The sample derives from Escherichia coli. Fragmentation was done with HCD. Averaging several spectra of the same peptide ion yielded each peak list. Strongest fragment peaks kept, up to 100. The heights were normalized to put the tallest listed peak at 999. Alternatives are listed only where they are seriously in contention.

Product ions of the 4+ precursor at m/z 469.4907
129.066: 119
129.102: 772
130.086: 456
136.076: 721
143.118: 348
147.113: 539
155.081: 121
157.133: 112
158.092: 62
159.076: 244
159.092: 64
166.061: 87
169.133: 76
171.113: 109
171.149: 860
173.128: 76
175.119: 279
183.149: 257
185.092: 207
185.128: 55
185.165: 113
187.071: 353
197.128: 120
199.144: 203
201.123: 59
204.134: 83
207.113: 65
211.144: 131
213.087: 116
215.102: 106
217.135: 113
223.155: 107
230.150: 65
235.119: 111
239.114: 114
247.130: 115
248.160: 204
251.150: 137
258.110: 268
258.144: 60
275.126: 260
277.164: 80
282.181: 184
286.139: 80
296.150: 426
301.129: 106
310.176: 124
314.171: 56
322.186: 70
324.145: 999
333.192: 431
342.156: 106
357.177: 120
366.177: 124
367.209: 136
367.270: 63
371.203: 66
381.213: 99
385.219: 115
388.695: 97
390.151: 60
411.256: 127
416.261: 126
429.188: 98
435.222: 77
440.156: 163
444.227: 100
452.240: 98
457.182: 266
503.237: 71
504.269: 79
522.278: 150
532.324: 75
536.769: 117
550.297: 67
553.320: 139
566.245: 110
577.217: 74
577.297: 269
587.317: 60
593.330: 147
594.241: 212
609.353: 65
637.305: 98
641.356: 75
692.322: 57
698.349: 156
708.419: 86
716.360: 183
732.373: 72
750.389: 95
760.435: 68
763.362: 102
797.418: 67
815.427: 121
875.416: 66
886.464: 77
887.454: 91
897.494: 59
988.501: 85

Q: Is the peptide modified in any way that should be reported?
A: Yes, modified as follows: formylation on the N-terminus.

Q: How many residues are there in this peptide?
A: Its length is 15 residues.

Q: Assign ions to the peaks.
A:
- 147.113: y1 +K
- 248.160: y2 +T
- 385.219: y3 +H
- 522.278: y4 +H
- 637.305: y5 +D
- 750.389: y6 +L
- 887.454: y7 +H
- 444.227: y7++
- 641.356: y11++
- 457.182: b3 +(+27.99)-QYH
- 594.241: b4 +H
- 875.416: b7 +PLA
- 988.501: b8 +I
- 129.102: y1-H2O
- 130.086: y1-NH3
- 230.150: y2-H2O
- 367.209: y3-H2O
- 504.269: y4-H2O
- 732.373: y6-H2O
- 435.222: y7-H2O++
- 440.156: b3-NH3
- 577.217: b4-NH3
- 129.066: a1
- 429.188: a3
- 566.245: a4
- 282.181: int. PLA
- 322.186: int. AIH
- 366.177: int. HLD
- 390.151: int. DHH
- 503.237: int. HLDH
- 532.324: int. PLAIH
- 136.076: imm. Y

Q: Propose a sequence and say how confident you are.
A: (+27.99)-QYHHPLAIHLDHHTK
Certainty: confident, 99%